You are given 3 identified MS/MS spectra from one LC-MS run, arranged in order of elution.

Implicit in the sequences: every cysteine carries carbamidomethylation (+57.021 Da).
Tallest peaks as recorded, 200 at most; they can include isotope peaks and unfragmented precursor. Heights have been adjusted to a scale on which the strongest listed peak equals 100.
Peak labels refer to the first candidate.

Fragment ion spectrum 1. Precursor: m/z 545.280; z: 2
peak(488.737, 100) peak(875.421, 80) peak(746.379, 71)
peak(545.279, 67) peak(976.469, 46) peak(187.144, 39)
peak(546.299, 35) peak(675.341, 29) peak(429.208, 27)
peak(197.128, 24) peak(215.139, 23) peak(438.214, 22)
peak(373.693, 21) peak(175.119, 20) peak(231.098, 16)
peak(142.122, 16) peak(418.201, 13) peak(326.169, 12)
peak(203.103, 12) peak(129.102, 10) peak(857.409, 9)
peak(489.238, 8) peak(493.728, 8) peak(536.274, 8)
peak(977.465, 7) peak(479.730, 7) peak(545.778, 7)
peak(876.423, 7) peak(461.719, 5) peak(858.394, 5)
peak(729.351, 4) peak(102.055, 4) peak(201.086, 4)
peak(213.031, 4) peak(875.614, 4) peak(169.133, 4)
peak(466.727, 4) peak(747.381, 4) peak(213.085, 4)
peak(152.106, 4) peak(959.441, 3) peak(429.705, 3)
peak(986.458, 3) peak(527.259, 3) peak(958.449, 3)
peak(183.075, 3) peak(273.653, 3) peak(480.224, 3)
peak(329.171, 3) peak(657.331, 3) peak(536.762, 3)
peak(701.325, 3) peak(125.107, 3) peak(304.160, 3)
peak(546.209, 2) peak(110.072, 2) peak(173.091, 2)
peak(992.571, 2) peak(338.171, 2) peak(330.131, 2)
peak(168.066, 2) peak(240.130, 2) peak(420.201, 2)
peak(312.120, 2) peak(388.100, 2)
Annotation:
mz,ion
488.737,y8²⁺
875.421,y7
746.379,y6
545.279,prec²⁺
976.469,y8
187.144,a2
675.341,y5
429.208,y7-H2O²⁺
197.128,b2-H2O
215.139,b2
438.214,y7²⁺
373.693,y6²⁺
175.119,y1
231.098,internal TE
418.201,y3
326.169,b3-H2O
203.103,internal TE-CO
857.409,y7-H2O
489.238,y8²⁺ 13C
536.274,prec-H2O²⁺
977.465,y8 13C
479.730,y8-H2O²⁺
545.778,prec²⁺ 13C
876.423,y7 13C
858.394,y7-NH3
729.351,y6-NH3
102.055,E immonium
201.086,internal EA
747.381,y6 13C
213.085,internal TE-H2O
959.441,y8-NH3
958.449,y8-H2O
183.075,internal EA-H2O
273.653,y4²⁺
480.224,y8-NH3²⁺
329.171,y5-H2O²⁺
657.331,y5-H2O
536.762,prec-NH3²⁺
304.160,y2
173.091,internal EA-CO
338.171,y5²⁺
330.131,internal EAE
312.120,internal EAE-H2O
Best hit: ITEAEKNER
Reliability: 99%
Modifications: none | Backbone bonds with an ion: 8 of 8 | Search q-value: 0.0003 | Order not shown by the fragments: none

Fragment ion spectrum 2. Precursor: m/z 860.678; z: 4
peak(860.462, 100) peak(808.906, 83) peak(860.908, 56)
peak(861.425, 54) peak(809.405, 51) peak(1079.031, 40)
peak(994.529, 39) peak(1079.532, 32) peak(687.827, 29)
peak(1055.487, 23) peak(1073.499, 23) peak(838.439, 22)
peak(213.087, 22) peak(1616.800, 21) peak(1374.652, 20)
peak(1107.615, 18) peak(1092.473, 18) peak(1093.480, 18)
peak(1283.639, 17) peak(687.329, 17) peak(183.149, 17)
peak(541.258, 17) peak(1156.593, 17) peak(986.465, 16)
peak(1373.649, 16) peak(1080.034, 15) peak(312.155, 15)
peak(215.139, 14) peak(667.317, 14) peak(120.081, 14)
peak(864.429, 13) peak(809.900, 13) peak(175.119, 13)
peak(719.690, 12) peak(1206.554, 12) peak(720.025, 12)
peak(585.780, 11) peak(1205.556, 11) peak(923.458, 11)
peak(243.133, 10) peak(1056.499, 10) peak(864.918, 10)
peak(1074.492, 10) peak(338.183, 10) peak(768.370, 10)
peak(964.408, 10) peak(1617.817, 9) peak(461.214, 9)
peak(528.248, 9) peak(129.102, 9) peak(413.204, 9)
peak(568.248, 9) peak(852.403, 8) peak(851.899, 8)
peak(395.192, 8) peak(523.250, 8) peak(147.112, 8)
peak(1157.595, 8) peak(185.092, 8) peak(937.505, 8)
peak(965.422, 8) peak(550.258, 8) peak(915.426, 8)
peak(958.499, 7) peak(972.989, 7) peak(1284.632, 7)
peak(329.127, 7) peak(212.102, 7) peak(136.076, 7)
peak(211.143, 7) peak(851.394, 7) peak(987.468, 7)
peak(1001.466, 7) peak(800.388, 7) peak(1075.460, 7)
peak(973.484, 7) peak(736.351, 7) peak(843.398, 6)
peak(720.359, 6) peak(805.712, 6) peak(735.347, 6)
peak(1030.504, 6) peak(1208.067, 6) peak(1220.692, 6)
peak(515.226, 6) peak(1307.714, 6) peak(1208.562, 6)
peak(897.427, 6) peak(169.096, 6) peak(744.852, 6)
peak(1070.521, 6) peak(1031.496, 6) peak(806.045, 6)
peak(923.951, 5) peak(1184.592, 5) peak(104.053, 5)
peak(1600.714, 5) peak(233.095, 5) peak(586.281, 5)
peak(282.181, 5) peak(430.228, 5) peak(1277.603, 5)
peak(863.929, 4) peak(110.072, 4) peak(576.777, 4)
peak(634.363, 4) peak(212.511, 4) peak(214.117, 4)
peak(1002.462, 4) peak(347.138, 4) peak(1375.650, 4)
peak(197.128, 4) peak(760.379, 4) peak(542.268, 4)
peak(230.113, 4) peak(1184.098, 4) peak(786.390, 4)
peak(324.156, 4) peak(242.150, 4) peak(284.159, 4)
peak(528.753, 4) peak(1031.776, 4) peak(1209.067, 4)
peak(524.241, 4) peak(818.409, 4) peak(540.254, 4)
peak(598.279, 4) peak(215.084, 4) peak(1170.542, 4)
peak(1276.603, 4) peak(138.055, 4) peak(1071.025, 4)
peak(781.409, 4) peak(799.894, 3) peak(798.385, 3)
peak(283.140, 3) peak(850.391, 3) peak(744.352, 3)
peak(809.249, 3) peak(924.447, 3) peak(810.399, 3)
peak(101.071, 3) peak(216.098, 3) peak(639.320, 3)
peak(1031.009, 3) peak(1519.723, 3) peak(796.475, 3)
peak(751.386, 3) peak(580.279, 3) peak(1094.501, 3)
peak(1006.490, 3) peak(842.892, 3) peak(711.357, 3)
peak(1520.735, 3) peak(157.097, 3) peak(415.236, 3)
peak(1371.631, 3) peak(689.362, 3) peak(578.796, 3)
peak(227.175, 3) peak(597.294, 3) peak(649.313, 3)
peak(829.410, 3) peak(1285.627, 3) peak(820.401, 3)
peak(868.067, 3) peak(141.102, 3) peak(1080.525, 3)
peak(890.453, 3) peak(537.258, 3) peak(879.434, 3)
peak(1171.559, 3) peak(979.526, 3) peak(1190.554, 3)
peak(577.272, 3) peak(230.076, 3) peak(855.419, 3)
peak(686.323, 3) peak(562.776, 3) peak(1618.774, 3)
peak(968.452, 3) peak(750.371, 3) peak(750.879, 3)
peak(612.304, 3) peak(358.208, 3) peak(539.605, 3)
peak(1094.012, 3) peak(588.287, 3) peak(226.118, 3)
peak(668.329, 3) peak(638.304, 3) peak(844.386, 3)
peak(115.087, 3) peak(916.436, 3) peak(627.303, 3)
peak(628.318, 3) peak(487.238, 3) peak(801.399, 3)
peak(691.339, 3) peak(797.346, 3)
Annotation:
mz,ion
808.906,y14²⁺
809.405,y14²⁺ 13C
1079.031,y19²⁺
1079.532,y19²⁺ 13C
1055.487,b10-H2O
1073.499,b10
213.087,internal PD
1616.800,y14
1283.639,b12
183.149,internal PL-CO
541.258,internal PDVTQ
1156.593,y10
986.465,b9
1080.034,y19²⁺ 13C2
312.155,internal PDV
667.317,b6
120.081,F immonium
864.429,y15-NH3²⁺
809.900,y14²⁺ 13C2
719.690,y19³⁺
720.025,y19³⁺ 13C
585.780,b11²⁺
923.458,y16²⁺
1056.499,b10-H2O 13C
338.183,internal HVT
768.370,b7
1617.817,y14 13C
461.214,internal PPEH
528.248,b10-H2O²⁺
129.102,y1-H2O
413.204,internal PDVT
568.248,b5
147.112,y1
1157.595,y10 13C
185.092,internal SP
915.426,b8
972.989,y17²⁺
1284.632,b12 13C
212.102,internal TQ-H2O
211.143,internal PL
987.468,b9 13C
800.388,y7-H2O
973.484,y17²⁺ 13C
720.359,y19³⁺ 13C2
1030.504,y18²⁺
897.427,b8-H2O
1070.521,y19-NH3²⁺
1184.592,y21²⁺ 13C
586.281,b11²⁺ 13C
430.228,y4-NH3
863.929,y15-H2O²⁺
110.072,H immonium
576.777,b11-H2O²⁺
214.117,internal NV
760.379,y13²⁺
230.113,internal TQ
1184.098,y21²⁺
324.156,internal PPE
242.150,internal LQ
528.753,b10-H2O²⁺ 13C
818.409,y7
540.254,a5
1170.542,b11
1071.025,y19-NH3²⁺ 13C
799.894,y14-H2O²⁺
810.399,y14²⁺ 13C3
101.071,Q immonium
216.098,internal TN
639.320,a6
1031.009,y18²⁺ 13C
157.097,internal SP-CO
689.362,y6
578.796,y10²⁺
1285.627,b12 13C2
537.258,b10²⁺
968.452,b9-H2O
539.605,y14³⁺
226.118,internal QP
916.436,b8 13C
Best hit: STNQHVTFASPLPDVTQPPEHPLQENQSNVK
Reliability: 99%
Modifications: none | Backbone bonds with an ion: 17 of 30 | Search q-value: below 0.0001 | Order not shown by the fragments: S1-H5, T16-Q17, P19-H21, P22-Q24, N26-V30

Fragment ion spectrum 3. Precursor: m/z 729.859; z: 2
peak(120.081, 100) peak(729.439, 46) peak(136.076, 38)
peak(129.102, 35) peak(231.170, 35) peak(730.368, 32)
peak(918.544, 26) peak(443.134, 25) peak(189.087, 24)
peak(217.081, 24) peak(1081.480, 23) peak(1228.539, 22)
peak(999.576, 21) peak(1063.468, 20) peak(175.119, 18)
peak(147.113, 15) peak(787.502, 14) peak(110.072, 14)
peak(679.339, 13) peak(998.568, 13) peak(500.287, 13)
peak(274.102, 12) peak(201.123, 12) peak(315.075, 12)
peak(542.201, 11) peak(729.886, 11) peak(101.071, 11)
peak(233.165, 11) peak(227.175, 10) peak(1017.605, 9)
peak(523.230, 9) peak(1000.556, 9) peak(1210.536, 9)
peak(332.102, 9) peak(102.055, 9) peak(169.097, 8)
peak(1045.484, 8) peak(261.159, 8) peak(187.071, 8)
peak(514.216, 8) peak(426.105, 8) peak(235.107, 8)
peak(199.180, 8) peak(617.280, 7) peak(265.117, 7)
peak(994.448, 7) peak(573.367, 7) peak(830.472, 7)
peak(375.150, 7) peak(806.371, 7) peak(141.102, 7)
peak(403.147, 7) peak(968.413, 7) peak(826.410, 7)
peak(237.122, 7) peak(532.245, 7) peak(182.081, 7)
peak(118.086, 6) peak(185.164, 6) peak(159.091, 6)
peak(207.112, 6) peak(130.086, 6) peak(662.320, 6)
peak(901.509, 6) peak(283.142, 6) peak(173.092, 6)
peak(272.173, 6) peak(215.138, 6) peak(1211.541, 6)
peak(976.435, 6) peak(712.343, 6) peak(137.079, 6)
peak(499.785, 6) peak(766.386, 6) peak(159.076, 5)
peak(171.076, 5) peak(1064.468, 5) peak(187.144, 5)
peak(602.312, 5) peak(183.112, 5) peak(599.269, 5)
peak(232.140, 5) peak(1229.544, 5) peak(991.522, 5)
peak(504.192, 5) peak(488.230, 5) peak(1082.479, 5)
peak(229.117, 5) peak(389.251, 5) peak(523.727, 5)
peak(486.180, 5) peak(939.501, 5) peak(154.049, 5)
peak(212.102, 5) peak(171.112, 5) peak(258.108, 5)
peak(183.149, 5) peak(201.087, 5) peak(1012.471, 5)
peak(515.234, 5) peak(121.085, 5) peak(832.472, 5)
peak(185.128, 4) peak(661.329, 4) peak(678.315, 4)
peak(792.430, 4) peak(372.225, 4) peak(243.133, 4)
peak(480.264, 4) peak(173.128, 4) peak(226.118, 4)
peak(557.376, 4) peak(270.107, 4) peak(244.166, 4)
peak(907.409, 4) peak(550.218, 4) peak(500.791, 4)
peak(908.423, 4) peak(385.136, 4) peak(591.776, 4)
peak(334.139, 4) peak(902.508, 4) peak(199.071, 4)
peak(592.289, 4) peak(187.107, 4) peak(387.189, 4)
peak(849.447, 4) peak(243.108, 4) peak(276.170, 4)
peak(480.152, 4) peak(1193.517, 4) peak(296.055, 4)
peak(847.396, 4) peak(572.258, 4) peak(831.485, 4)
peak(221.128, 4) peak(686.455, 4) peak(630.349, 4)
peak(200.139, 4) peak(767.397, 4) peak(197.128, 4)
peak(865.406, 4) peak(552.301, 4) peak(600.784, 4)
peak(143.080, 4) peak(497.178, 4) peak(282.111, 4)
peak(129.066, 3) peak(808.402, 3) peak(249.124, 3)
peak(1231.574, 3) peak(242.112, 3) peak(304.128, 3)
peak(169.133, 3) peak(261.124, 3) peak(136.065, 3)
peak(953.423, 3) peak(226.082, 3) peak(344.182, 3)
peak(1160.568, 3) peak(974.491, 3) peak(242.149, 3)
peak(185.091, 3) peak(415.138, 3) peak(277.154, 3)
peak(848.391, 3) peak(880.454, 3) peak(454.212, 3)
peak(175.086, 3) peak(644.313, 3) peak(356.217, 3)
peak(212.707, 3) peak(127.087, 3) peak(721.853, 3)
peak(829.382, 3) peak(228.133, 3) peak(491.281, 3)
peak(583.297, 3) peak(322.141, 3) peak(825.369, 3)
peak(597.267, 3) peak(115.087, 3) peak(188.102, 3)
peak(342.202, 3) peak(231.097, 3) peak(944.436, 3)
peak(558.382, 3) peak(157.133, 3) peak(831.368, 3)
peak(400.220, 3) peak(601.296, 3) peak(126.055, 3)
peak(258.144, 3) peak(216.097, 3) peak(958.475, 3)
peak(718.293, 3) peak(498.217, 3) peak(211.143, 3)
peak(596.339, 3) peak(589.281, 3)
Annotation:
mz,ion
120.081,F immonium
231.170,y2
189.087,a2
217.081,b2
1081.480,b10
1228.539,b11
1063.468,b10-H2O
274.102,b3
101.071,Q immonium
1210.536,b11-H2O
102.055,E immonium
994.448,b9
375.150,a4
806.371,b7
403.147,b4
532.245,b10-H2O²⁺
118.086,y1
662.320,b12-H2O²⁺
1211.541,b11-H2O 13C
976.435,b9-H2O
1064.468,b10-H2O 13C
1229.544,b11 13C
1082.479,b10 13C
121.085,F immonium 13C
678.315,b6
907.409,b8
550.218,b5
385.136,b4-H2O
334.139,internal GEF
199.071,b2-H2O
552.301,y5
304.128,internal SSF-H2O
454.212,b8²⁺
322.141,internal SSF
Best hit: SEGEFKQTSSFLV
Reliability: 99%
Modifications: none | Backbone bonds with an ion: 11 of 12 | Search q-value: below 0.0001 | Order not shown by the fragments: S1-E2

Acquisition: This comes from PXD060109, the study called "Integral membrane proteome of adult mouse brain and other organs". Sample source (organism): Mus musculus. Conditions of this sample: genotype: wild type; material: lung; extract: integral membrane fraction (carbonate-extracted); time: adult. For digestion, trypsin was used.